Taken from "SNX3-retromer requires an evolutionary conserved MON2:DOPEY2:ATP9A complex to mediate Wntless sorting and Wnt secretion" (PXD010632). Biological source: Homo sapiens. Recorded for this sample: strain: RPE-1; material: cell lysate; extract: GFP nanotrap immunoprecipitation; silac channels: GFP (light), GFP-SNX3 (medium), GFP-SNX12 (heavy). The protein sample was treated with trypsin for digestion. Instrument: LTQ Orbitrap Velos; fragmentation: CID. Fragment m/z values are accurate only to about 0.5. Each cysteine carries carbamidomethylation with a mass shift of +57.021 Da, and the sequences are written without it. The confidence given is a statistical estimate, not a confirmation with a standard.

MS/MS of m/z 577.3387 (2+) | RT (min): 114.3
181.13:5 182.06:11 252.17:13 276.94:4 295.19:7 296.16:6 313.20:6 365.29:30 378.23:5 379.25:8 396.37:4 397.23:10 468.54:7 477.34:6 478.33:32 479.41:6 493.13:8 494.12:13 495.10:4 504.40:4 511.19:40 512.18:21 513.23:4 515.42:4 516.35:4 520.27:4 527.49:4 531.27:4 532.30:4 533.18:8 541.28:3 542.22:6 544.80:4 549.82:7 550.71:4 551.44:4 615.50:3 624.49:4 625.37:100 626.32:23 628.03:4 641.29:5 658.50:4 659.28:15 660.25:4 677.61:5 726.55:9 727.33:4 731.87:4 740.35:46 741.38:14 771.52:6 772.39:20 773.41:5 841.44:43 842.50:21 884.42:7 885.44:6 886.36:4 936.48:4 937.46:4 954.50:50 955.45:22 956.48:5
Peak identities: 625.37 is y5; 954.50 is y8; 740.35 is y6; 841.44 is y7; 511.19 is b5-H2O; 478.33 is y4; 365.29 is y3; 626.32 is y5 isotope; 842.50 is y7 isotope; 772.39 is b7-NH3; 659.28 is b6-NH3; 741.38 is y6 isotope; 252.17 is y2; 182.06 is b2-H2O; 397.23 is b4-NH3; 295.19 is b3-H2O; 884.42 is b8-H2O; 479.41 is y4 isotope; 773.41 is b7-NH3 isotope; 181.13 is y1; 660.25 is b6-NH3 isotope; 937.46 is y8-NH3; 936.48 is y8-H2O
Peptide matches: {"QALTDFLLAR(+6)": 0.99}
Calculated monoisotopic mass: 1152.6598 Da
Mass error: +2.6 ppm
Share of listed intensity explained: 68%
Bonds covered: 8 of 9
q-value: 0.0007
Source protein: Conserved oligomeric Golgi complex subunit 1 (COG1, Q8WTW3)
Residues: 225-234
Organism: Homo sapiens
Neutral mass: 1152.663 Da
Order not shown by the fragments: Q1-A2